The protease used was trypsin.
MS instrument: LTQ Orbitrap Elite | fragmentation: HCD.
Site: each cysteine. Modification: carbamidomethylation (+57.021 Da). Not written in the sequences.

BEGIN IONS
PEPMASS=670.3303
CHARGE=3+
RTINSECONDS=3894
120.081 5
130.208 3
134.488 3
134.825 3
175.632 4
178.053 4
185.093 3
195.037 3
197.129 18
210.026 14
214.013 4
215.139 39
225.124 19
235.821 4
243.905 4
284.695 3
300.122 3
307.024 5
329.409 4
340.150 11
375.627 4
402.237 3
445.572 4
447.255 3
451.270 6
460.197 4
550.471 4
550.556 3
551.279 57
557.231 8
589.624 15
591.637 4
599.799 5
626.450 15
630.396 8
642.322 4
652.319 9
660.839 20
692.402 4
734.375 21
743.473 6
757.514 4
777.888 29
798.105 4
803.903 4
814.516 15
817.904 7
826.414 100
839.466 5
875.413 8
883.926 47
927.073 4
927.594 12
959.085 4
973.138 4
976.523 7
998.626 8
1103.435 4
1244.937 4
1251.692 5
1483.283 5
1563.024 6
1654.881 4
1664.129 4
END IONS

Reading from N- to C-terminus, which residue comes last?
R, that is, arginine.

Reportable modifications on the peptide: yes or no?
No, none to report.

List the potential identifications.
1. EIDPSFNTEHFLQYLR [firm, 99%]

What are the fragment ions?
120.081 = imm F; 185.093 = internal-PS; 215.139 = a2; 225.124 = b2-18; 340.150 = b3-18; 451.270 = y3; 551.279 = y13^3; 589.624 = y14^3; 652.319 = y10-17^2; 660.839 = y10^2; 692.402 = y5; 734.375 = y11^2; 777.888 = y12^2; 817.904 = y13-17^2; 826.414 = y13^2; 839.466 = y6; 875.413 = y14-17^2; 883.926 = y14^2; 976.523 = y7